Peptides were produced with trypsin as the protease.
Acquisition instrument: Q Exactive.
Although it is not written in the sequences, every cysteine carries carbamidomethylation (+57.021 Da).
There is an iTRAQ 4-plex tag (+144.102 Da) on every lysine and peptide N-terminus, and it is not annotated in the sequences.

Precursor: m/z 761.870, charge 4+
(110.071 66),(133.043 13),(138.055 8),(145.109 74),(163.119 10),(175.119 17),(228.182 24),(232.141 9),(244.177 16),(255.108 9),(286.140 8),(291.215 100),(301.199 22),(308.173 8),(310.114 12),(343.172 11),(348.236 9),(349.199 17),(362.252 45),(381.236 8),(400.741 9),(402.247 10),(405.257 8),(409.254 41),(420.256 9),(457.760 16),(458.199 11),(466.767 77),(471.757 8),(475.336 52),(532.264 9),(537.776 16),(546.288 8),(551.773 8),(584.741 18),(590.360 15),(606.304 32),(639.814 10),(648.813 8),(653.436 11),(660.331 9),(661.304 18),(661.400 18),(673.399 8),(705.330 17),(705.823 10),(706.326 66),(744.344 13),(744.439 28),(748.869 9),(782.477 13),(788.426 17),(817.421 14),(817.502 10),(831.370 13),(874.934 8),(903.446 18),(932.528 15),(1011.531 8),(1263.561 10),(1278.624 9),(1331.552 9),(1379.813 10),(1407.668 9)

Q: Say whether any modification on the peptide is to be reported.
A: No, there is none to report.

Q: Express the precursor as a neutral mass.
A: With 1.00728 as the proton mass, (m/z − 1.00728) × 4 = 3043.451 Da.

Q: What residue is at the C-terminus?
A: Lysine, written K.

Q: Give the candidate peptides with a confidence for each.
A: VHKECCHGDLLECADDRADLAK
Certainty: very strong

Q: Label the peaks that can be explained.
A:
110.071 → Imm-H
133.043 → Imm-C(cam)
145.109 → tag ion
244.177 → b1
286.140 → int GDL
291.215 → y1
310.114 → int HGD
343.172 → int DRA
362.252 → y2
381.236 → b2
400.741 → y6-NH3^2
402.247 → int KE
409.254 → y6^2
457.760 → y7-H2O^2
458.199 → int ADDR
466.767 → y7^2
471.757 → b5^2
475.336 → y3
551.773 → b6^2
590.360 → y4
639.814 → y10^2
648.813 → b8^2
653.436 → b3
661.400 → y5
706.326 → b9^2
782.477 → b4
817.421 → y13^2
817.502 → y6
874.934 → y14^2
903.446 → y15^2
932.528 → y7
1278.624 → y10
1407.668 → y11

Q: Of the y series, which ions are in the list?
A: y1, y2, y3, y4, y5, y6, y7, y10, y11, y13, y14 and y15.